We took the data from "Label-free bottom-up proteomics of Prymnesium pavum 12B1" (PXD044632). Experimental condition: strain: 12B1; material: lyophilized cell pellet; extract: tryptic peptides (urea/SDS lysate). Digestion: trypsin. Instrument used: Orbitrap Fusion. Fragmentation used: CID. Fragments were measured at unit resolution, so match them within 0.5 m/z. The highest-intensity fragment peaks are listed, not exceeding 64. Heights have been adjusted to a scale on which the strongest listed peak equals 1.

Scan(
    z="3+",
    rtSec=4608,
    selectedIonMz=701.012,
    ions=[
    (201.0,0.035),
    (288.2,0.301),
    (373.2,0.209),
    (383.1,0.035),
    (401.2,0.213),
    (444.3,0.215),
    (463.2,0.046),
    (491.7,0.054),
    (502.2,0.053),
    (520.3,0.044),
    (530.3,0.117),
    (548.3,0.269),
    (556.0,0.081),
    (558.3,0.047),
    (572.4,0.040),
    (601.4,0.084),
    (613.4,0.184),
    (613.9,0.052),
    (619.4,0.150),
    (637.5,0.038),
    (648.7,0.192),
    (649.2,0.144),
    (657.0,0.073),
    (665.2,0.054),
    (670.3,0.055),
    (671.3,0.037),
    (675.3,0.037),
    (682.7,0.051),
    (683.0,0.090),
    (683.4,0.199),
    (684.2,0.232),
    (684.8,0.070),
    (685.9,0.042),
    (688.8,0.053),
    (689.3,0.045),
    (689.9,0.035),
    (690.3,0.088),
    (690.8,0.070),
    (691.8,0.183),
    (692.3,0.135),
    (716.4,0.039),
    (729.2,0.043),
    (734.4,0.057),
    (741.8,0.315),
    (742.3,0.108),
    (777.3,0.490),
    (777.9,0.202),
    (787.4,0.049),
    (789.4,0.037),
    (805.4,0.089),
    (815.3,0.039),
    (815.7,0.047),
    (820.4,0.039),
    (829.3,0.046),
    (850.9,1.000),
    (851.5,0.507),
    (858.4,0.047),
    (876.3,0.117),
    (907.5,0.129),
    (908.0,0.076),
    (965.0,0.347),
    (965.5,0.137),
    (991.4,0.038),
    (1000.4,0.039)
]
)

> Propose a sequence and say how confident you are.
1) TADIFADAADQGGSHTVVVAR, 0.99

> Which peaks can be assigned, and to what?
288.2,b3
373.2,a4
401.2,b4
444.3,y4
463.2,y9(2+)
491.7,y10(2+)
520.3,a5
530.3,b5-H2O
548.3,b5
556.0,y11(2+)
601.4,b6-H2O
613.4,y12(2+)
619.4,b6
648.7,y13(2+)
684.2,y14(2+)
716.4,b7-H2O
734.4,b7
741.8,y15(2+)
777.3,y16(2+)
787.4,b8-H2O
805.4,b8
829.3,b17(2+)
850.9,y17(2+)
858.4,b9-H2O
876.3,b9
907.5,y18(2+)
965.0,y19(2+)
991.4,b10

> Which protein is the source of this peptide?
Uncharacterized protein (AB1Y20_014294, A0AB34IFV0), residues 976 to 996.

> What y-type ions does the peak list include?
y4, y9, y10, y11, y12, y13, y14, y15, y16, y17, y18 and y19.